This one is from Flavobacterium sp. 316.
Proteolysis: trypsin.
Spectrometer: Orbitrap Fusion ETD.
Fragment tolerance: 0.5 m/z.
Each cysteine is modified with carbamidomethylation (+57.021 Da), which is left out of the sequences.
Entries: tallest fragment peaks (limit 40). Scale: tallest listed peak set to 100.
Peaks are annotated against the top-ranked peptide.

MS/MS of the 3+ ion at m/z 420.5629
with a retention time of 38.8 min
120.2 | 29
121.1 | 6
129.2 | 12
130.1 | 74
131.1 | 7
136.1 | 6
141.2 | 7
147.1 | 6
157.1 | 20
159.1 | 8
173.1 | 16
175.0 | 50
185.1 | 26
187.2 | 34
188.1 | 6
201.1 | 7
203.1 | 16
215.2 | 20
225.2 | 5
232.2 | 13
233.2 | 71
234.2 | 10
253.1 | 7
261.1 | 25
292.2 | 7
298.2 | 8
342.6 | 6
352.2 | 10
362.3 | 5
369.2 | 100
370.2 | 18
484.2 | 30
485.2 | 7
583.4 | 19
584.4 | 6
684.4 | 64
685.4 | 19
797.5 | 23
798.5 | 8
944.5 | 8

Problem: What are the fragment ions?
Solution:
  120.2 Imm-F
  157.1 y1-H2O
  175.0 y1
  185.1 b2-H2O or y3 2+
  203.1 b2
  215.2 y2-NH3
  232.2 y2
  292.2 y5 2+
  298.2 b3-H2O
  342.6 y6 2+
  352.2 y3-NH3
  369.2 y3
  370.2 y3 isotope
  484.2 y4
  485.2 y4 isotope
  583.4 y5
  584.4 y5 isotope
  684.4 y6
  685.4 y6 isotope
  797.5 y7
  798.5 y7 isotope
  944.5 y8

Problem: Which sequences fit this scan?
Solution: TTLFITVDHGR
Certainty: 99%

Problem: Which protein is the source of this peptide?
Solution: Phosphoglycerate mutase (SAMN02927916_1685, A0ABY0LKJ9, Flavobacterium anhuiense), residues 276 to 286; number of other genes with the same peptide: 2.

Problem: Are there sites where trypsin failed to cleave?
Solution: No site was missed.

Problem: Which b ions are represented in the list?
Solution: b2.